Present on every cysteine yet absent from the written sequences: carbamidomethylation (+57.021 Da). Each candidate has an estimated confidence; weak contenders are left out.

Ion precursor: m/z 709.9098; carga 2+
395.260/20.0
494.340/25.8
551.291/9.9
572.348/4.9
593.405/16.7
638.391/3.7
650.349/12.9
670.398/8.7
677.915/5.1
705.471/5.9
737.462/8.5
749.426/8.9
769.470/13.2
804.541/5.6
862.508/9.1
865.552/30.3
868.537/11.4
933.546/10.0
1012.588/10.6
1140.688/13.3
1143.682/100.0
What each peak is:
551.291: y5
650.349: y6
749.426: y7
862.508: y8
933.546: y9
1143.682: y11
572.348: y11 2+
670.398: b6
769.470: b7
868.537: b8
1012.588: b10
1140.688: b11
705.471: b7-CH4SO
804.541: b8-CH4SO
677.915: precursor-CH4SO 2+
494.340: internal PLALV
593.405: internal PLALVV
First choice: M(ox)KPLALVVGSKPY [0.99]
Modifications: oxidation on M1 | Matched intensity: 81% | Bond coverage: 8 of 12 | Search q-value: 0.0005 | Source protein: Peptidyl-prolyl cis-trans isomerase FKBP17-2, chloroplastic (FKBP17-2, Q9LDY5) | Protein positions: 171-183 | Measured neutral mass: 1417.805 Da | Termini: one end was not made by the enzyme

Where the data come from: Biological source: Arabidopsis thaliana. Sample details: strain: Col-0; time: 2.5 weeks growth; medium: soil, 16 hour photoperiod. Peptides were produced with trypsin as the protease. Note that the instrument was Q Exactive.